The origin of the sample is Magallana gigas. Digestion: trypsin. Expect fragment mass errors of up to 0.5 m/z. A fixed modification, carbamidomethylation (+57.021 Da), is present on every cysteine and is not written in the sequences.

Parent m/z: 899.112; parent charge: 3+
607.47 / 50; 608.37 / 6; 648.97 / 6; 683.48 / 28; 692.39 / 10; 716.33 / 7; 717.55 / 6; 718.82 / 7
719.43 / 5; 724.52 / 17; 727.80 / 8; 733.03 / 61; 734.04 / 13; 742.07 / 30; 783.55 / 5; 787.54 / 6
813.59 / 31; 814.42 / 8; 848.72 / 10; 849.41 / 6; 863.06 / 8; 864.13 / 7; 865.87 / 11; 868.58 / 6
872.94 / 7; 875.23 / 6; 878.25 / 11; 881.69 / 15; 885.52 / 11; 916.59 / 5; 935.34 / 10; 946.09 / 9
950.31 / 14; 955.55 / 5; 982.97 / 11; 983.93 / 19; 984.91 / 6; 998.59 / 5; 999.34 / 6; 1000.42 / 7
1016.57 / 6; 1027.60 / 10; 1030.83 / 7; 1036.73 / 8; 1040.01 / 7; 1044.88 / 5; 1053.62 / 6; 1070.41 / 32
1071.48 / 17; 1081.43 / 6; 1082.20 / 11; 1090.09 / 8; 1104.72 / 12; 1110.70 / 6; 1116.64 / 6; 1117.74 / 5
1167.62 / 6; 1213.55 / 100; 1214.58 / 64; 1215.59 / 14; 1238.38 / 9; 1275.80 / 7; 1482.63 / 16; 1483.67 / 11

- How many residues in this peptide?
  Its length is 24 residues.

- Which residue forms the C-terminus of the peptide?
  K, that is, lysine.

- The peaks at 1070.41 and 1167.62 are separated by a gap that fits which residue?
  Gap: 97.21 | Match: proline (P) | Residue mass: 97.05

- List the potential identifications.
  * SDVFHLNWAPESVPAEEAVEDLLK [0.99]

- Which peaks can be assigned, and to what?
  y11	1213.55
y11 iso1	1214.58
b13-H2O 2+	733.03
y11 2+	607.47
b9	1070.41
y15 2+	813.59
b13 2+	742.07
b12-H2O 2+	683.48
b9 iso1	1071.48
b13	1482.63
b20 2+	1104.72
b13 iso1	1483.67
y16 2+	848.72
b12 2+	692.39
y9-H2O	1027.60
b17-H2O 2+	946.09
y6	716.33
b19 2+	1040.01
b8	999.34
y10	1116.64
b10	1167.62
y7	787.54
y8	916.59
y10 iso1	1117.74

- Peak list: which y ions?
  y6, y7, y8, y10, y11, y15 and y16.

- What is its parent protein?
  BAI1-associated protein 3 (CGI_10020917, K1PNI3), residues 841 to 864; number of other genes with the same peptide: 1.

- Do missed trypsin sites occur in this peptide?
  Missed cleavages: none.